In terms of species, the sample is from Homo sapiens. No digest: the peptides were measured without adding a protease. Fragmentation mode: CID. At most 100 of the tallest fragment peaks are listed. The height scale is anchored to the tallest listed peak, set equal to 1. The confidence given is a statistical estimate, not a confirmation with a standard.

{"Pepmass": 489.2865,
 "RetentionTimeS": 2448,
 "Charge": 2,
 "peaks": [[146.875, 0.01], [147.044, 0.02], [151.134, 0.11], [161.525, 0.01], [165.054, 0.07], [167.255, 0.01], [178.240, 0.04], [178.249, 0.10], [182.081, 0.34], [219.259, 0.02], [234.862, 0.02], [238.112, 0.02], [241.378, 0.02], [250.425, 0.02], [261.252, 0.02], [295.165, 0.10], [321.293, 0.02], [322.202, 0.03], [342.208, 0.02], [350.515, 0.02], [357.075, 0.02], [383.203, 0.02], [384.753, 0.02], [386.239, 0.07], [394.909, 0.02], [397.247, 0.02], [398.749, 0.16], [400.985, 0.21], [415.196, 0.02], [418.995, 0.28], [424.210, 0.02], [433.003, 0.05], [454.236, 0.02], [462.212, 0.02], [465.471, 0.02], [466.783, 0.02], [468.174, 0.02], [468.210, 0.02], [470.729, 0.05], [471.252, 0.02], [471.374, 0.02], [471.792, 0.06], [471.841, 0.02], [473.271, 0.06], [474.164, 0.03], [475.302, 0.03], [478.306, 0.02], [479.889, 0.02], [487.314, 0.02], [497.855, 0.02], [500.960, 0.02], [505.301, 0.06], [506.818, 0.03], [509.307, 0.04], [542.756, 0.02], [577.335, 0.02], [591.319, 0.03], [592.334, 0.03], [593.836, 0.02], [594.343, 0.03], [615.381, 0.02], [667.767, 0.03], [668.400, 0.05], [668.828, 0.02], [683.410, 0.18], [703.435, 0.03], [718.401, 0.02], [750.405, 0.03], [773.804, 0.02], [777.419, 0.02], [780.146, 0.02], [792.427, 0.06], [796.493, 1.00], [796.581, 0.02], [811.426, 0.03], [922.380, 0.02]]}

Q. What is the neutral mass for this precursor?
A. With 1.00728 as the proton mass, (m/z − 1.00728) × 2 = 976.558 Da.

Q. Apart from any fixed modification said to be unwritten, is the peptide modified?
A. Modifications to report: none.

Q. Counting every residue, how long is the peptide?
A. 9 residues.

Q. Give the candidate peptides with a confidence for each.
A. KVSASPLLY (prob. 99%)

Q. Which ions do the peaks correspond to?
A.
  182.081 y(1)
  295.165 y(2)
  342.208 b(7)²⁺
  386.239 b(4)
  398.749 b(8)²⁺
  473.271 b(5)
  505.301 y(4)
  592.334 y(5)
  683.410 b(7)
  750.405 y(7)
  796.493 b(8)